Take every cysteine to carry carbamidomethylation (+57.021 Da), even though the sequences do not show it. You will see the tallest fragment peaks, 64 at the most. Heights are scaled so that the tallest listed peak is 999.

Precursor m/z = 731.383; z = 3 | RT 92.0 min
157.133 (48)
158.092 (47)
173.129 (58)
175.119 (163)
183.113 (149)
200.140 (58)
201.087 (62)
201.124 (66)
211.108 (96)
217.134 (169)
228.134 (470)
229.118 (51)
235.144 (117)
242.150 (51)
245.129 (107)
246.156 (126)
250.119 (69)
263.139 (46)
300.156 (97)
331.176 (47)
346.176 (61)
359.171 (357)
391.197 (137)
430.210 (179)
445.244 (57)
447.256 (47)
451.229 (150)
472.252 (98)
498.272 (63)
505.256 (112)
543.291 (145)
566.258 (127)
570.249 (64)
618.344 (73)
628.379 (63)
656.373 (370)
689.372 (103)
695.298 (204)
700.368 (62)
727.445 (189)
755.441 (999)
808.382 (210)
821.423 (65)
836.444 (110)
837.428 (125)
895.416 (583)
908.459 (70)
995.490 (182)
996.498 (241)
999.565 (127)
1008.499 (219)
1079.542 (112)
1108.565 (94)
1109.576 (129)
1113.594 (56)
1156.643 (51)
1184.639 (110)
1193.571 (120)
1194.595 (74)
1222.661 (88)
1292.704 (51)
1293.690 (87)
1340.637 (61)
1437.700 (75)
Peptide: SRIDAIVPFNALSLEDFER
How sure: confident
Bonds covered: 14 of 18
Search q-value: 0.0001
Precursor neutral mass: 2191.127 Da
Explained peaks:
ion	m/z
y1-NH3	158.092
int(LS-CO)	173.129
y1	175.119
int(LS-H2O)	183.113
int(LS)	201.124
int(PF-CO)	217.134
int(ID)	229.118
int(PF)	245.129
b5-H2O++	263.139
int(IDA)	300.156
int(PFN)	359.171
int(PFNA)	430.210
y3	451.229
b4	472.252
b5	543.291
y4	566.258
a6	628.379
b6	656.373
y5	695.298
a7	727.445
b7	755.441
y6	808.382
y7	895.416
b9	999.565
y8	1008.499
y9	1079.542
b10	1113.594
a11	1156.643
b11	1184.639
y10	1193.571
y11	1340.637
y12	1437.700

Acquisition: Proteolysis was carried out with trypsin.